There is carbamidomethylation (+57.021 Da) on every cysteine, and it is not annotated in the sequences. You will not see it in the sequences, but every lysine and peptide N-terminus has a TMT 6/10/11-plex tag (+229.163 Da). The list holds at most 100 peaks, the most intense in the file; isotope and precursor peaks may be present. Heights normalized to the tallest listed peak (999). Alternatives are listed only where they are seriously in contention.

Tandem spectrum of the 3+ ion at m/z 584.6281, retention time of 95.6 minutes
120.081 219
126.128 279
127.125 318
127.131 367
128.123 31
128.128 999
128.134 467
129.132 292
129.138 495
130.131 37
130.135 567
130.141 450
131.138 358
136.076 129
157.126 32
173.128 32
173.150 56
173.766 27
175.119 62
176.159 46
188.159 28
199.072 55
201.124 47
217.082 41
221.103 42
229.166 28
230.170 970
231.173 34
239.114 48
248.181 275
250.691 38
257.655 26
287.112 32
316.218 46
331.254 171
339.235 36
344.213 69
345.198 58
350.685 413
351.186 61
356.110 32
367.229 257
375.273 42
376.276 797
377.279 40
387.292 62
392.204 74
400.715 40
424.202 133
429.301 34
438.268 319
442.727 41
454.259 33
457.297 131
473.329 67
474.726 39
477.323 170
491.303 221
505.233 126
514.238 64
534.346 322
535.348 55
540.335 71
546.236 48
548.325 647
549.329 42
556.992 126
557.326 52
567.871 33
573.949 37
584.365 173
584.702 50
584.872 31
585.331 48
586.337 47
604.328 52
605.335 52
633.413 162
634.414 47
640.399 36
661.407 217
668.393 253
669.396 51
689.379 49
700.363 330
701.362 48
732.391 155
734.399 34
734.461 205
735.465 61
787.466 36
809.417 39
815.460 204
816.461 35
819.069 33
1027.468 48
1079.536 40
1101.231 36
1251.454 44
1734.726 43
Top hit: HAFDM[Oxidation]EDLGDK
Confidence: firm
Molecular formula: C70[13C]8H120N16[15N]2O25S | Calculated mass: 1750.8602 Da | Precursor mass error: +1.3 ppm | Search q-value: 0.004 | Species: Homo sapiens | Measured neutral mass: 1750.862 Da | Specificity: one end was not made by the enzyme
Peak identities: 128.128 reporter ion, 230.170 whole tag, 376.276 y1+, 548.325 y3+, 130.135 reporter ion, 129.138 reporter ion, 128.134 reporter ion, 130.141 reporter ion, 350.685 b4++, 127.131 reporter ion, 131.138 reporter ion, 700.363 b4+, 438.268 b2+, 127.125 reporter ion, 129.132 reporter ion, 126.128 reporter ion, 367.229 b1+, 491.303 y2+, 120.081 imm(F), 661.407 y4+, 424.202 b5++, 351.186 b4++ M+1, 1027.468 b7-CH4SO+, 546.236 b7++, 701.362 b4+ M+1, 549.329 y3+ M+1, 377.279 y1+ M+1, 130.131 reporter ion, 339.235 a1+, 231.173 whole tag M+1, 128.123 reporter ion

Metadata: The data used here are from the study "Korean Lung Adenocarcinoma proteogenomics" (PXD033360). Sample from Homo sapiens. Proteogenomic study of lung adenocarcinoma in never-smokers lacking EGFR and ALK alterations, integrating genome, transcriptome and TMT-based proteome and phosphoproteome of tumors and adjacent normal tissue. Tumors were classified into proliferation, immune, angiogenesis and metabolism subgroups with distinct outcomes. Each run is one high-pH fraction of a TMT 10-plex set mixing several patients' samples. Conditions of this sample: material: lung tissue; clinical group: never-smoker lung adenocarcinoma without EGFR or ALK alteration; extract: tryptic peptides, high-pH reversed-phase fraction, global proteome; fraction: 12. Digestion: trypsin. Fragmentation by HCD; spectra measured on Q Exactive.